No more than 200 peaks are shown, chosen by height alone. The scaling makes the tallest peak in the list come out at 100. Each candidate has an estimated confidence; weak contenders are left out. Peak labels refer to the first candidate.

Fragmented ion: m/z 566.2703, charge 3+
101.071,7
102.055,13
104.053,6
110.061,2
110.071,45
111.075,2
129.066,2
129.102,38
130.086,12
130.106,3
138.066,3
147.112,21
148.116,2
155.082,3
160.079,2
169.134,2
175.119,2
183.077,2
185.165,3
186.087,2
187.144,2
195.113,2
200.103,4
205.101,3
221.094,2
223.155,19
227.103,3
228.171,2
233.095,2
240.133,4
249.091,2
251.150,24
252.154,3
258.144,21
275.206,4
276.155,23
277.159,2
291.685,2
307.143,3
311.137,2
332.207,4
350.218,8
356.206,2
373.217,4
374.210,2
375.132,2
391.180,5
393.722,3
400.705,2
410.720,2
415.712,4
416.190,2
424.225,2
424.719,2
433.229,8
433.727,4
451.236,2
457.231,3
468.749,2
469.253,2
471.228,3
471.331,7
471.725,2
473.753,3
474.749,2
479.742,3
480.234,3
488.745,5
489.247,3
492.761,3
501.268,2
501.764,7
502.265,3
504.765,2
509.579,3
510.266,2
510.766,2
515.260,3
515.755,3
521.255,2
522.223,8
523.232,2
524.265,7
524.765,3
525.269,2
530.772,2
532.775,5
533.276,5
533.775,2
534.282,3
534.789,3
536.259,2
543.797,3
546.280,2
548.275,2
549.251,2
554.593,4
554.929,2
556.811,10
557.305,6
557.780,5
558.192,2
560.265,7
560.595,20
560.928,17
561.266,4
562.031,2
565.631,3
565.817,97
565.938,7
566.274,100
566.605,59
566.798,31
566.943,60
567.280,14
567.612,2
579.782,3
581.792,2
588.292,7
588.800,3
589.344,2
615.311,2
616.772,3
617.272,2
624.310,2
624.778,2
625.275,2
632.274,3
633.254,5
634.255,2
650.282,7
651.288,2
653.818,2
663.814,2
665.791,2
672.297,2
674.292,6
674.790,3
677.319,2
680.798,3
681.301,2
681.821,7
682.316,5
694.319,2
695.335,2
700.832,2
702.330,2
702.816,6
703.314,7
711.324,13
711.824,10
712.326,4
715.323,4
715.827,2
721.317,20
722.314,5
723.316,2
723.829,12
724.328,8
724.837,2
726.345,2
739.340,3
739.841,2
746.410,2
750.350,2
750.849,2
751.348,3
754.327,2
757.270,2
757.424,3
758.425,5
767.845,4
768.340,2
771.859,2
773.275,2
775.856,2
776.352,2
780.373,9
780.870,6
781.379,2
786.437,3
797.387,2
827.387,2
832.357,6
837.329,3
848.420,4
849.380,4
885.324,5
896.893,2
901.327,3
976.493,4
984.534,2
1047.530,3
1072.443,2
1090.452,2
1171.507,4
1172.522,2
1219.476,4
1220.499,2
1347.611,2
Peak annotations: 147.112 is y1 +K, 276.155 is y2 +E, 391.180 is y3 +D, 522.223 is y4 +M, 650.282 is y5 +Q, 721.317 is y6 +A, 849.380 is y7 +Q, 1090.452 is y10 +D[Dehydrated]GS, 1219.476 is y11 +E, 674.292 is y12 2+ +K, 723.829 is y13 2+ +V, 780.373 is y14 2+ +L, 251.150 is b2 +HL, 350.218 is b3 +V, 848.420 is b8, 424.719 is b8 2+, 976.493 is b9 +Q, 488.745 is b9 2+, 1047.530 is b10 +A, 524.265 is b10 2+, 588.292 is b11 2+ +Q, 653.818 is b12 2+ +M, 711.324 is b13 2+ +D, 775.856 is b14 2+ +E, 129.102 is y1-H2O, 130.086 is y1-NH3, 258.144 is y2-H2O, 632.274 is y5-H2O, 633.254 is y5-NH3, 703.314 is y6-H2O, 832.357 is y7-NH3, 416.190 is y7-H2O 2+, 1072.443 is y10-H2O, 665.791 is y12-NH3 2+, 715.323 is y13-NH3 2+, 771.859 is y14-NH3 2+, 332.207 is b3-H2O, 589.344 is b5-H2O, 415.712 is b8-H2O 2+, 479.742 is b9-H2O 2+, 480.234 is b9-NH3 2+, 515.260 is b10-H2O 2+, 515.755 is b10-NH3 2+, 579.782 is b11-NH3 2+, 702.330 is b13-H2O 2+, 702.816 is b13-NH3 2+, 223.155 is a2, 560.265 is p-H2O 3+, 560.595 is p-NH3 3+, 200.103 is int. QA, 228.171 is int. VK, 375.132 is int. QMD, 101.071 is Q immonium, 102.055 is E immonium, 104.053 is M immonium, 110.071 is H immonium, 111.075 is H immonium isotope, 130.106 is y1-H2O isotope, 148.116 is y1 isotope, 252.154 is b2 isotope, 277.159 is y2 isotope, 489.247 is b9 2+ isotope, 524.765 is b10 2+ isotope, 525.269 is b10 2+ 2nd isotope, 560.928 is p-NH3 3+ isotope, 561.266 is p-NH3 3+ 2nd isotope, 634.255 is y5-NH3 isotope, 651.288 is y5 isotope, 674.790 is y12 2+ isotope, 711.824 is b13 2+ isotope, 712.326 is b13 2+ 2nd isotope, 715.827 is y13-NH3 2+ isotope, 722.314 is y6 isotope, 723.316 is y6 2nd isotope, 724.328 is y13 2+ isotope, 776.352 is b14 2+ isotope, 780.870 is y14 2+ isotope
Leading candidate: HLVKED[Dehydrated]GSQAQMDEK 0.40; else HLVKE[Dehydrated]DGSQAQMDEK 0.30; else HLVKEDGS[Dehydrated]QAQMDEK 0.20
Too few site-determining ions to place the modification firmly.
Observed mass: 1695.789 Da

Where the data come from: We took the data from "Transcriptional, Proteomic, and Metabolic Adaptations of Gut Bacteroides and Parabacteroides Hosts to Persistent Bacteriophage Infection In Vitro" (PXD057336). Digested with trypsin. Spectra were recorded on Orbitrap Exploris 480 using HCD fragmentation.